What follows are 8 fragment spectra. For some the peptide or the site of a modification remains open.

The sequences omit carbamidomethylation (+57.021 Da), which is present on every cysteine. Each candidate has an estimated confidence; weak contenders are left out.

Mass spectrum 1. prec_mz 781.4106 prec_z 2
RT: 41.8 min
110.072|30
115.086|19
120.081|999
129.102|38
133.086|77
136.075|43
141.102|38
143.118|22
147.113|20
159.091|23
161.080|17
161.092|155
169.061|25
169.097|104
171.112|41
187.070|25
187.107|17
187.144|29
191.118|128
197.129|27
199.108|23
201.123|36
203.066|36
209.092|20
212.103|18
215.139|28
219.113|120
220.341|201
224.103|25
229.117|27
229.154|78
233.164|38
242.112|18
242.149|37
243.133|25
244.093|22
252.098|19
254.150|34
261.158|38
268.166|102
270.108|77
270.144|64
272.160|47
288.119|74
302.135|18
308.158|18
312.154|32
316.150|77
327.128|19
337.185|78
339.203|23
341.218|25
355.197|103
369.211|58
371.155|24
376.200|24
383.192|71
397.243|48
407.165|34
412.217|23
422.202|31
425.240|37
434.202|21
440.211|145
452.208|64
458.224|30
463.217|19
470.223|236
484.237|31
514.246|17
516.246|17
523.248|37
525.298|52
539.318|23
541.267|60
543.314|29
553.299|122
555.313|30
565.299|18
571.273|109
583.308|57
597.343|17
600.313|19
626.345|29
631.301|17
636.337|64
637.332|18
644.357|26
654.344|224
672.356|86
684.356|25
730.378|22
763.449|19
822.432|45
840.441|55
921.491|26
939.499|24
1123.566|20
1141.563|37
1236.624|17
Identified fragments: 120.081 is immonium F, 161.092 is y2, 169.061 is b2-18, 187.070 is b2, 254.150 is internal-GTL-18, 268.166 is internal-PAV, 270.108 is b3-18, 270.144 is internal-TPA, 272.160 is internal-GTL, 288.119 is b3, 302.135 is internal-VSD, 308.158 is y3, 316.150 is internal-SDL, 355.197 is internal-PAVS, 369.211 is internal-GLTP, 383.192 is b4-18, 440.211 is b5-18, 458.224 is b5, 463.217 is internal-SDLF, 470.223 is internal-PAVSD, 553.299 is b6-18, 583.308 is internal-PAVSDL, 644.357 is a7, 654.344 is b7-18, 672.356 is b7, 822.432 is b9-18, 840.441 is b9, 921.491 is b10-18, 939.499 is b10, 1123.566 is b12-18, 1141.563 is b12, 1236.624 is b13-18
Possible sequences:
- EGTLGLTPAVSDLFAA - almost certain, 99%

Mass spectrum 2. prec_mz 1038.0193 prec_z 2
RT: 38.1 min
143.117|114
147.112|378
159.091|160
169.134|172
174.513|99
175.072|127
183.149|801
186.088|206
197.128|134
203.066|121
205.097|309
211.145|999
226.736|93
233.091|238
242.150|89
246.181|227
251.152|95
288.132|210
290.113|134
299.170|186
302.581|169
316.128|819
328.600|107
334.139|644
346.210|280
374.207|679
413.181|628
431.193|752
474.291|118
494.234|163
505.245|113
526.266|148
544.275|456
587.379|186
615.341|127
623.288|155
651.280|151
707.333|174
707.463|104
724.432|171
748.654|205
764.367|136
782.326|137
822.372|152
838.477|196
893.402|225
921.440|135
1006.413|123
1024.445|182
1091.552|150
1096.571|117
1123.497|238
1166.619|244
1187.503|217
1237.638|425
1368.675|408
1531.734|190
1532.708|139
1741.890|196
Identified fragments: 147.112 is y1, 183.149 is internal-PL-28, 205.097 is a2, 211.145 is internal-PL, 233.091 is b2, 246.181 is y2, 251.152 is internal-HL, 316.128 is b3-18, 334.139 is b3, 374.207 is internal-PLY, 413.181 is b4-18, 431.193 is b4, 474.291 is y4, 494.234 is internal-ENHL, 505.245 is internal-PLYM, 526.266 is b5-18, 544.275 is b5, 587.379 is y5, 707.333 is b6, 724.432 is y6, 838.477 is y7, 1166.619 is y10, 1237.638 is y11, 1368.675 is y12, 1531.734 is y13, 1741.890 is y15
Possible sequences:
- [Formyl]-GFTPLYMAAQENHLEVVK - highly likely, 90%

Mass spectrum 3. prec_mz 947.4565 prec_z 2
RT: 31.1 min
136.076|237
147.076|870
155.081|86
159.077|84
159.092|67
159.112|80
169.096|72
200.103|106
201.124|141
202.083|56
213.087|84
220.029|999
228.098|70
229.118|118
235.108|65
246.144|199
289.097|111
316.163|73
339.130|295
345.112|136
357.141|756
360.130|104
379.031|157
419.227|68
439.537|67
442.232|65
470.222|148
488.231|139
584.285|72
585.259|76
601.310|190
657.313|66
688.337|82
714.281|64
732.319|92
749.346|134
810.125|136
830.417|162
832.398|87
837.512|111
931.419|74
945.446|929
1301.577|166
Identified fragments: 147.076 is y1, 229.118 is y2-17, 246.144 is y2, 357.141 is internal-DPGS, 360.130 is internal-CQA, 470.222 is b4-18, 488.231 is b4, 584.285 is b5-17, 585.259 is b12-17(2+), 601.310 is b5, 688.337 is b6, 830.417 is b8, 945.446 is b9, 1301.577 is b13
Possible sequences:
- KCQALSAADPGSDLFSVQ - highly likely, 90%

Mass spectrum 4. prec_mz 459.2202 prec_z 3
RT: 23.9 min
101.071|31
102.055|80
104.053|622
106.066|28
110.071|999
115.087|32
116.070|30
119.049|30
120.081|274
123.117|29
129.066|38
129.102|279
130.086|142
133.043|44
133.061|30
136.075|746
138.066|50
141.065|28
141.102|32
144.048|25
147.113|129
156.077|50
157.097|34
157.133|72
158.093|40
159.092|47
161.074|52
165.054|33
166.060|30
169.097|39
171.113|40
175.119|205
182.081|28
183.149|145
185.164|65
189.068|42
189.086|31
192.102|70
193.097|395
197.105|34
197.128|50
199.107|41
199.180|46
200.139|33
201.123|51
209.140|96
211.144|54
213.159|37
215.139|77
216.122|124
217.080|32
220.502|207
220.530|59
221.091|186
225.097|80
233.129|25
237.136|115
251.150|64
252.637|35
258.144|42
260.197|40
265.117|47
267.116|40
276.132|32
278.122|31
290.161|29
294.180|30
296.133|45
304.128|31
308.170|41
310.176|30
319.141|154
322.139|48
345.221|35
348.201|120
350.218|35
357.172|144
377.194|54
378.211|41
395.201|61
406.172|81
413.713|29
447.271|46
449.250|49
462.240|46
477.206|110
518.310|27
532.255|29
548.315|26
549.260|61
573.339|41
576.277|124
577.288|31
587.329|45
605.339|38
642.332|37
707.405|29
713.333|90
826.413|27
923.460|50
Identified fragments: 104.053 is immonium M, 110.071 is immonium H, 136.075 is immonium Y, 161.074 is a2, 182.081 is y1, 189.068 is b2, 258.144 is internal-VAS, 278.122 is internal-ASH-18, 296.133 is internal-ASH, 304.128 is internal-GYT-18, 308.170 is internal-HVA, 319.141 is y2, 322.139 is internal-GYT, 348.201 is internal-PLH, 350.218 is internal-LHV, 357.172 is y6(2+), 395.201 is internal-HVAS, 406.172 is y3, 413.713 is y7(2+), 447.271 is internal-PLHV, 449.250 is internal-TPLH, 462.240 is y8(2+), 477.206 is y4, 518.310 is internal-PLHVA, 576.277 is y5, 605.339 is internal-PLHVAS, 713.333 is y6, 826.413 is y7, 923.460 is y8
Possible sequences:
- MGYTPLHVASHY - almost certain, 99%

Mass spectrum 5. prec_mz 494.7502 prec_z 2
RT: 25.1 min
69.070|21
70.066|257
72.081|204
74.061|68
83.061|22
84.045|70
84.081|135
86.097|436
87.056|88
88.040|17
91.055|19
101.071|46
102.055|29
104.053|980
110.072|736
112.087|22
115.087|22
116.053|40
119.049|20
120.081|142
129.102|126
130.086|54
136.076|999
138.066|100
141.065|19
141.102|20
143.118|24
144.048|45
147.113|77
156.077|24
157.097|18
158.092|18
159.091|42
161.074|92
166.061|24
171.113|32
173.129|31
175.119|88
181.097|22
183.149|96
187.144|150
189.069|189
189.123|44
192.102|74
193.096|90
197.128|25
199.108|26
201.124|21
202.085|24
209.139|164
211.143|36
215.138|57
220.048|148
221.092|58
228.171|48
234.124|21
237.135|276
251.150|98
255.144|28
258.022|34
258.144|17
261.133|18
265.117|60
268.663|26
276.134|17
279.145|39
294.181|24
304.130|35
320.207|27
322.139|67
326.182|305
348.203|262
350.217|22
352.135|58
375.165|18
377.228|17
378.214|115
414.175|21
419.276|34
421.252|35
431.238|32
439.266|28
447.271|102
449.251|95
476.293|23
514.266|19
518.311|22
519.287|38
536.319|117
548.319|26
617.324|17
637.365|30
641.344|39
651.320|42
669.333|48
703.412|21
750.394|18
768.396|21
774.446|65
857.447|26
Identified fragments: 70.066 is immonium P, 72.081 is immonium V, 74.061 is immonium T, 86.097 is immonium L/I, 104.053 is immonium M, 110.072 is immonium H, 136.076 is immonium Y, 161.074 is a2, 171.113 is y2-18, 181.097 is internal-TP-18, 183.149 is internal-PL-28, 189.069 is b2, 189.123 is y2, 193.096 is internal-GY-28, 199.108 is internal-TP, 209.139 is internal-HV-28, 211.143 is internal-PL, 221.092 is internal-GY, 237.135 is internal-HV, 251.150 is internal-LH, 265.117 is internal-YT, 268.663 is y5(2+), 304.130 is internal-GYT-18, 322.139 is internal-GYT, 326.182 is y3, 348.203 is internal-PLH, 350.217 is internal-LHV, 352.135 is b3, 439.266 is y4, 447.271 is internal-PLHV, 449.251 is internal-TPLH, 536.319 is y5, 637.365 is y6, 857.447 is y8
Possible sequences:
- MGYTPLHVA - highly likely, 90%

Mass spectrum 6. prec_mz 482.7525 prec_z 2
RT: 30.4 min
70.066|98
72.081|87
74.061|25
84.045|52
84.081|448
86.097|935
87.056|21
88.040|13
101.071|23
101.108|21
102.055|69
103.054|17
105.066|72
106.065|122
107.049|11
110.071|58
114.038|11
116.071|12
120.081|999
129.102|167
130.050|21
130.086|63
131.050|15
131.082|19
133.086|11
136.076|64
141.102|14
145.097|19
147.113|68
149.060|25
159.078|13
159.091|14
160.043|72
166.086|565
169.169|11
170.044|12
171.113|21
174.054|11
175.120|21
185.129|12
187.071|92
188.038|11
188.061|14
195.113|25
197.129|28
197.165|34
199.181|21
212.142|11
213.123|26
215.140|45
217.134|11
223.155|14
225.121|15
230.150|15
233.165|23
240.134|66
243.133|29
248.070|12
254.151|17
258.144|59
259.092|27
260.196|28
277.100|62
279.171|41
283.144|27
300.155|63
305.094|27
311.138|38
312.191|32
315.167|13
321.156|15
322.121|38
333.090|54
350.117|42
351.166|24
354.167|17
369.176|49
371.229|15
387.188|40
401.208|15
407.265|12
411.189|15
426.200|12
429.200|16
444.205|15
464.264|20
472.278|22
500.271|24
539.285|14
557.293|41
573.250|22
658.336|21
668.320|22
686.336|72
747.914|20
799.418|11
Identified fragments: 84.045 is immonium E-18, 84.081 is immonium K-17, 86.097 is immonium L/I, 101.108 is a1, 102.055 is immonium E, 120.081 is immonium F, 159.078 is internal-GE-28, 166.086 is y1, 171.113 is internal-LG, 187.071 is internal-GE, 215.140 is internal-EL-28, 225.121 is internal-EL-18, 230.150 is a2, 240.134 is b2-18, 243.133 is internal-EL, 258.144 is b2, 259.092 is internal-EE, 279.171 is y2, 300.155 is internal-ELG, 369.176 is b3-18, 387.188 is b3, 429.200 is internal-EELG, 472.278 is a4, 500.271 is b4, 539.285 is b5-18, 557.293 is b5, 658.336 is a6, 668.320 is b6-18, 686.336 is b6, 799.418 is b7
Possible sequences:
- KEELGELF - almost certain, 98%

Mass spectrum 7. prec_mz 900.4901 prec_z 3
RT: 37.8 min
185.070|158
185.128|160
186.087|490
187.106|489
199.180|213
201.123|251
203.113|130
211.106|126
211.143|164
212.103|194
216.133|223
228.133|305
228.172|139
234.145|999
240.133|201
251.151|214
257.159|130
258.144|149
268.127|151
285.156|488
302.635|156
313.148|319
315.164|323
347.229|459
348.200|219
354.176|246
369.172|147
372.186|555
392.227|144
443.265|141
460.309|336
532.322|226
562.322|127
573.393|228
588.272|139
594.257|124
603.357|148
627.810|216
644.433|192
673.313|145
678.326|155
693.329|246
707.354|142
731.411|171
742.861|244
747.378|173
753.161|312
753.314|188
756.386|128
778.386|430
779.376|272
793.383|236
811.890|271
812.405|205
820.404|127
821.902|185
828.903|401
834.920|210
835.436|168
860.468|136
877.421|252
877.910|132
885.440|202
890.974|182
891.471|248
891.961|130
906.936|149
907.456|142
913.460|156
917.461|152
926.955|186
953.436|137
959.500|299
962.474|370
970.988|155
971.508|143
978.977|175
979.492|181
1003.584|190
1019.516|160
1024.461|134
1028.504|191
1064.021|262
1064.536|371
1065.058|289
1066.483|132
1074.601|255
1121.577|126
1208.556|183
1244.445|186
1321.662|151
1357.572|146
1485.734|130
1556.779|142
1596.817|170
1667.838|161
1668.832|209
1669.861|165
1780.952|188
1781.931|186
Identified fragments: 187.106 is b2, 216.133 is y2-18, 234.145 is y2, 240.133 is internal-GVT-18, 258.144 is internal-GVT, 285.156 is internal-VQG, 315.164 is b3, 347.229 is y3, 348.200 is internal-PLH, 354.176 is b4-18, 372.186 is b4, 460.309 is y4, 532.322 is internal-PLHLA, 573.393 is y5, 603.357 is internal-PLHLAA, 644.433 is y6, 890.974 is y17(2+), 891.471 is y17(2+) iso1, 913.460 is b18(2+), 959.500 is y18(2+), 978.977 is b19(2+), 1003.584 is y9, 1019.516 is b20-18(2+), 1028.504 is b20(2+), 1064.021 is b21(2+), 1074.601 is y10, 1596.817 is y15, 1667.838 is y16, 1668.832 is y16 iso1, 1780.952 is y17
Possible sequences:
- SVQGVTPLHLAAQEGHAEMVALLLSK - almost certain, 99%

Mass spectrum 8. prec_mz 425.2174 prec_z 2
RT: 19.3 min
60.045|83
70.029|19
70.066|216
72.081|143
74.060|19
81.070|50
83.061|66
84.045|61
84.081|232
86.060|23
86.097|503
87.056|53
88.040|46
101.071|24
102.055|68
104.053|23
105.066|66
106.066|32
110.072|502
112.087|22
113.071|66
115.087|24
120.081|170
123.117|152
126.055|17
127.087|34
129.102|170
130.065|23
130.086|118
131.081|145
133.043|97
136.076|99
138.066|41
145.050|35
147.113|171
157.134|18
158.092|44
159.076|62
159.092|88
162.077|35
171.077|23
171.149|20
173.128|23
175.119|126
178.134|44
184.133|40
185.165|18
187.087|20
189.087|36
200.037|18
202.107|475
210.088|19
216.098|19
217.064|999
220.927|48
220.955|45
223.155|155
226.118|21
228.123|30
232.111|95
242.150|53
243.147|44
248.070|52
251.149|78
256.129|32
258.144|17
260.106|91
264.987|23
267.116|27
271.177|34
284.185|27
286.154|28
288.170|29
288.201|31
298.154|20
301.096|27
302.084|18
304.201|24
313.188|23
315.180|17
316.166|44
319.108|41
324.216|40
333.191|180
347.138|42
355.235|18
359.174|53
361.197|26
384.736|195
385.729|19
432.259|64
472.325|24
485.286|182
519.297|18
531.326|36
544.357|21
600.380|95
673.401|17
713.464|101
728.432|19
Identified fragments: 60.045 is immonium S, 72.081 is immonium V, 84.081 is immonium K-17, 129.102 is y1-18, 130.086 is y1-17, 131.081 is a2, 133.043 is immonium C(cam), 147.113 is y1, 159.076 is b2, 159.092 is immonium W, 301.096 is b3-18, 315.180 is y2-18, 316.166 is y2-17, 319.108 is b3, 333.191 is y2, 432.259 is y3, 531.326 is y4
Possible sequences:
- ASCVVWK - more likely than not, 70%
- anything else - less likely, 30%

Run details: The protease used was trypsin. Instrument and fragmentation method: Q Exactive HF, HCD.